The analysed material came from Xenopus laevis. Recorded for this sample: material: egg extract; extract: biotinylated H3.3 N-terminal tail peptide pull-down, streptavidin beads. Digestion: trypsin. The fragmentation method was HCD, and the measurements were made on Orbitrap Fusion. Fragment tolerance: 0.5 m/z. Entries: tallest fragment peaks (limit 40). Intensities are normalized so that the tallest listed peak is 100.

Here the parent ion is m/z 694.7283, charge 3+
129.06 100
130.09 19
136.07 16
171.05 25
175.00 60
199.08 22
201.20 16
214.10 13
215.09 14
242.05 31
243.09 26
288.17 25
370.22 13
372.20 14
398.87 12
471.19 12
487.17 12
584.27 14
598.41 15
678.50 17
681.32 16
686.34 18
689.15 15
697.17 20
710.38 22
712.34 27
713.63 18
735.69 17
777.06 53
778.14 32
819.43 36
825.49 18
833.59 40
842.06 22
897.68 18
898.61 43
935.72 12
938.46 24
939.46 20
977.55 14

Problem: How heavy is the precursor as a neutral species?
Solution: 2081.163 Da, where the mass equals 3 times (m/z − 1.00728).

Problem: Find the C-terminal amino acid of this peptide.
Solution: Valine (V).

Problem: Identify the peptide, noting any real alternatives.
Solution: IQKENVLLKELEDLELGV
Assignment confidence: almost certain
Alternatives: none close

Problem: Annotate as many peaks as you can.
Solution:
| m/z | ion |
|---|---|
| 175.00 | y(2) |
| 777.06 | b(13)²⁺ |
| 833.59 | b(14)²⁺ |
| 242.05 | b(2) |
| 712.34 | b(6) |
| 288.17 | y(3) |
| 938.46 | b(8) |
| 710.38 | b(12)-H2O²⁺ |
| 686.34 | y(12)²⁺ |
| 825.49 | b(7) |
| 735.69 | y(13)²⁺ |
| 598.41 | b(10)²⁺ |
| 214.10 | a(2) |
| 370.22 | b(3) |
| 471.19 | a(4) |

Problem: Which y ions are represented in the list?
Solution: y2, y3, y12 and y13.

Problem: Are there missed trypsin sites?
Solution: The number of missed sites is 2: after K3 and K9.